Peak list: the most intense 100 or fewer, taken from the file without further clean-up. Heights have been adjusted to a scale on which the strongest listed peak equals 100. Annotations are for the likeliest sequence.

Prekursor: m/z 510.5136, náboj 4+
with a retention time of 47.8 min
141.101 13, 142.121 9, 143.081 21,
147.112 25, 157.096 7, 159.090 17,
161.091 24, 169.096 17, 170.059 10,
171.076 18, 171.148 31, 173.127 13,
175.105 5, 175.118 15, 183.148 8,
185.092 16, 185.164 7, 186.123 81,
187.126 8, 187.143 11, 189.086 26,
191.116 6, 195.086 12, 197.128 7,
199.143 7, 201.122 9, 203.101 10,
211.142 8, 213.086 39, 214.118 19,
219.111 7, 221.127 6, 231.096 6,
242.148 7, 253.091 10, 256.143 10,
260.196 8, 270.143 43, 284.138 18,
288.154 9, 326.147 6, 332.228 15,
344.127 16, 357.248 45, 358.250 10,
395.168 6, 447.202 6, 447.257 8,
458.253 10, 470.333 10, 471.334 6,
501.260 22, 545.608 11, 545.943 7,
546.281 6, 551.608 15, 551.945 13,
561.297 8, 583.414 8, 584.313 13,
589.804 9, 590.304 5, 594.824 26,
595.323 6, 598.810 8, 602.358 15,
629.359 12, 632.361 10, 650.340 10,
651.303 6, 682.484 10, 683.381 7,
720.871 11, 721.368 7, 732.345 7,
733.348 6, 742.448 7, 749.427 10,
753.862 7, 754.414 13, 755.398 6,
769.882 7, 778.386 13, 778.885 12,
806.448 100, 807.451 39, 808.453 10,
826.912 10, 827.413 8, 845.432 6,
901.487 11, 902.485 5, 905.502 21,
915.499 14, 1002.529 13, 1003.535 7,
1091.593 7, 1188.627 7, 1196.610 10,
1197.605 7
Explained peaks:
- 147.112: y1
- 332.228: y3
- 447.257: y4
- 584.313: y5
- 683.381: y6
- 754.414: y7
- 901.487: y8
- 1002.529: y9
- 1196.610: y11
- 598.810: y11(2+)
- 720.871: y13(2+)
- 778.386: y14(2+)
- 826.912: y15(2+)
- 551.608: y15(3+)
- 189.086: b2
- 288.154: b3
- 561.297: y10-H2O(2+)
- 589.804: y11-H2O(2+)
- 171.076: b2-H2O
- 270.143: b3-H2O
- 161.091: a2
- 344.127: int(PDM)
- 551.945: y15(3+) M+1
- 590.304: y11-H2O(2+) M+1
- 721.368: y13(2+) M+1
- 778.885: y14(2+) M+1
- 827.413: y15(2+) M+1
- 902.485: y8 M+1
- 1003.535: y9 M+1
- 1197.605: y11 M+1
Peptide call: STVVPDMIGHTFAVHN[Deamidated]GKK (99%)
Mass error: -2.6 ppm | Cleavages seen: 14 of 18 | Protein match: Small ribosomal subunit protein uS19 (rpsS, A0A0K2G9L0) | Residues: 38-56 | Taxon: Nitrospira moscoviensis | Neutral mass: 2038.025 Da

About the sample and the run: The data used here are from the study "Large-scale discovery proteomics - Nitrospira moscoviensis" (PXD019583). The biological material was derived from Nitrospira moscoviensis. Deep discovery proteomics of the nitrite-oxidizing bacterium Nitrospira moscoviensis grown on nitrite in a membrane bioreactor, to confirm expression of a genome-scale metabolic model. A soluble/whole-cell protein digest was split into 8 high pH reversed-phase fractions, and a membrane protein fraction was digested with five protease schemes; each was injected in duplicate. Recorded for this sample: run type: fraction series; strain: M-1; genome: NZ_CP011801.1; material: cells; medium: NOB mineral salts medium with nitrite; setting: membrane bioreactor, steady state; extract: soluble protein fraction, high pH reversed-phase fractionated; fraction: high pH fraction 6. The digest was prepared with trypsin. Data acquired on Q Exactive.